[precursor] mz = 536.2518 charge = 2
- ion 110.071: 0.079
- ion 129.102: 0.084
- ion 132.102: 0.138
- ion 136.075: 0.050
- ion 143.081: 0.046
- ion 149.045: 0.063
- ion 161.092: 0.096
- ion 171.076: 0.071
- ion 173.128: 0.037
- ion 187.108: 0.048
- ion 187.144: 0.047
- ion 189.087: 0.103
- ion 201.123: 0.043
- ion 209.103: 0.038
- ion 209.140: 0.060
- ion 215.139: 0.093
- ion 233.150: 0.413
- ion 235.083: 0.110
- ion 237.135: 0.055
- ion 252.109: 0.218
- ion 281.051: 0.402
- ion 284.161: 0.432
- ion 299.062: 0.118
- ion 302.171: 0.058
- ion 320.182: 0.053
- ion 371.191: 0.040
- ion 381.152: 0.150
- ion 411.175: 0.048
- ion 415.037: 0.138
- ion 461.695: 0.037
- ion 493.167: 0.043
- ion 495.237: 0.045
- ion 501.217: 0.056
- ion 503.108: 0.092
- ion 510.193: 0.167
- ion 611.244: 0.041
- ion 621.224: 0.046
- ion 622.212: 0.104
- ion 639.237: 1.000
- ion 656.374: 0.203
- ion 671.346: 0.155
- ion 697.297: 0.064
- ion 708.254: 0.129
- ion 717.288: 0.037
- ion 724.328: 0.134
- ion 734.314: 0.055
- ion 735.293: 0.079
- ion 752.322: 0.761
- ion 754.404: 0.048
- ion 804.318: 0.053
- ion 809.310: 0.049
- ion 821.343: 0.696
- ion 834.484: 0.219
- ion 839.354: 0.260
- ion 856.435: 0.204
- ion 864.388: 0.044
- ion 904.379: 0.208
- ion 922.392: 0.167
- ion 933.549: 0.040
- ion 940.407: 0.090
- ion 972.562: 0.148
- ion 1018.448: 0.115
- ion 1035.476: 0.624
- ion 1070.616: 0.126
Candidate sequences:
#1 NHEEEISTL	secure
Modifications: none; Chemical formula: C44H70N12O19; Calculated monoisotopic mass: 1070.4880 Da; Bond coverage: 7 of 8; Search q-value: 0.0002; Measured neutral mass: 1070.489 Da
Fragment matches:
132.102	y1
233.150	y2
320.182	y3
252.109	b2
381.152	b3
510.193	b4
639.237	b5
752.322	b6
839.354	b7
940.407	b8
215.139	y2-H2O
302.171	y3-H2O
235.083	b2-NH3
493.167	b4-NH3
621.224	b5-H2O
622.212	b5-NH3
734.314	b6-H2O
735.293	b6-NH3
821.343	b7-H2O
411.175	b7-H2O^2
922.392	b8-H2O
461.695	b8-H2O^2
611.244	a5
724.328	a6
161.092	ST-CO internal
171.076	ST-H2O internal
173.128	IS-CO internal
189.087	ST internal
201.123	IS internal
501.217	EEEI internal
110.071	imm. H

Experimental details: Sample origin: Homo sapiens. The sample: material: primary tumor tissue (colon); clinical group: colorectal adenocarcinoma; extract: HLA class I peptides (W6/32 immunoprecipitation). Peptides analyzed as is, no protease digest. Data acquired on Orbitrap Ascend.